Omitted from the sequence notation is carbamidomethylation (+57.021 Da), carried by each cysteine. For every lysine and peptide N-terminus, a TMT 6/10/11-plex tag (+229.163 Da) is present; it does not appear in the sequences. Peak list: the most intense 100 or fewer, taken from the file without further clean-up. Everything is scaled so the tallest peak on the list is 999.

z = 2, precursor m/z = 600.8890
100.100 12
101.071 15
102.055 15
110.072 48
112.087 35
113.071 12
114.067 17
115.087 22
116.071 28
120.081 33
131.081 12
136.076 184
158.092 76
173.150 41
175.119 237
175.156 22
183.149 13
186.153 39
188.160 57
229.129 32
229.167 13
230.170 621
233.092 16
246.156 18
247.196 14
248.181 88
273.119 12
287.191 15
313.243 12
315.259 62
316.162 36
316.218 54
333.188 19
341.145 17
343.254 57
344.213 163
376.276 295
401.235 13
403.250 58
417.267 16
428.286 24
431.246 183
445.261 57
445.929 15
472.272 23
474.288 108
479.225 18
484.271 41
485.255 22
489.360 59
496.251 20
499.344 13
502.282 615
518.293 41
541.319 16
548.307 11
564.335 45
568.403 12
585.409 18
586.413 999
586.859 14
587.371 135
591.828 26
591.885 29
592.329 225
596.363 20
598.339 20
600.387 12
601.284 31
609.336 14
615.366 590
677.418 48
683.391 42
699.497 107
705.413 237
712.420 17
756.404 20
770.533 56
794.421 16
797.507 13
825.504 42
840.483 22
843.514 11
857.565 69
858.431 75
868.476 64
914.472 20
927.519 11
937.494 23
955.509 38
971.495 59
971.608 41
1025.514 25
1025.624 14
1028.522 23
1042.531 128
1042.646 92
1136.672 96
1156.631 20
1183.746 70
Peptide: NSAIPLK
ID confidence: firm
Next best: nothing close
Formula: C49[13C]8H99N11[15N]2O14; Monoisotopic mass: 1199.7644 Da; Error: -0.8 ppm; Share of listed intensity explained: 57%; Cleavages seen: 6 of 6; Order taken from the database: none
What each peak is: cleaved tag at 230.170, a1 at 316.218, b1 at 344.213, y1 at 376.276, a2 at 403.250, b2 at 431.246, a3 at 474.288, b3-18 at 484.271, b3-17 at 485.255, y2 at 489.360, b3 at 502.282, y3-18 at 568.403, y3 at 586.413, a4 at 587.371, parent-18^2 at 591.885, b4-17 at 598.339, b4 at 615.366, y4 at 699.497, b5 at 712.420, y5 at 770.533, a6 at 797.507, b6 at 825.504, y6 at 857.565

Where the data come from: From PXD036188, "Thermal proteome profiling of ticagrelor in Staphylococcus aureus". Sample: Staphylococcus aureus. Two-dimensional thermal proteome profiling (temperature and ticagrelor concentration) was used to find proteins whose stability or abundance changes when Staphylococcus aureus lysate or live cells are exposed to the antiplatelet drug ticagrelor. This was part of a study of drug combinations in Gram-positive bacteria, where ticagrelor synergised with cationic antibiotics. Sample details: tmt mix: ticagrelor doses and temperatures (2D thermal proteome profiling). Digestion: trypsin. Spectra from Q Exactive.